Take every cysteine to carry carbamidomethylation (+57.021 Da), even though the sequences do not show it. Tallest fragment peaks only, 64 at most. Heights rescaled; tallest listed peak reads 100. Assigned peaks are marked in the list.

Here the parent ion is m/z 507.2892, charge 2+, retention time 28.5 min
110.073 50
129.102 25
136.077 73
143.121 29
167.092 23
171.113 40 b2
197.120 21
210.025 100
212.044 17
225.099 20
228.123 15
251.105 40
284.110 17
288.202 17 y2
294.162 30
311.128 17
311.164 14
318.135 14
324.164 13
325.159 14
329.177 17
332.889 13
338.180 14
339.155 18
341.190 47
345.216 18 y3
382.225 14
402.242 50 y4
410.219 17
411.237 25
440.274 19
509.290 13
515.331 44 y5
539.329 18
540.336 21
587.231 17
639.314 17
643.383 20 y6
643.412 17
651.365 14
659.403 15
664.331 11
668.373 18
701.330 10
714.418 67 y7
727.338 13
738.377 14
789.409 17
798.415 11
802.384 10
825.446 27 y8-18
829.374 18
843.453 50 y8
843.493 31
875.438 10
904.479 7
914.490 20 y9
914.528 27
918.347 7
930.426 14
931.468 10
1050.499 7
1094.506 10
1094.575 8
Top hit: VAEAQLGGLR
ID confidence: 0.99
PTMs: none | Formula: C43H76N14O14 | Calculated monoisotopic mass: 1012.5665 Da | Precursor mass error: -2.7 ppm | Share of listed intensity explained: 24% | Taxon: Mus musculus | Residues whose order the peaks leave open: L9-R10

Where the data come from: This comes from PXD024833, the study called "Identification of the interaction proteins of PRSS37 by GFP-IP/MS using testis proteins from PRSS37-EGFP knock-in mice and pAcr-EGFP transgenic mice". The sample comes from Mus musculus. Recorded for this sample: material: testis; genotype: pAcr-EGFP transgenic; extract: anti-GFP immunoprecipitation. Proteolysis: trypsin. Instrument: TripleTOF 5600.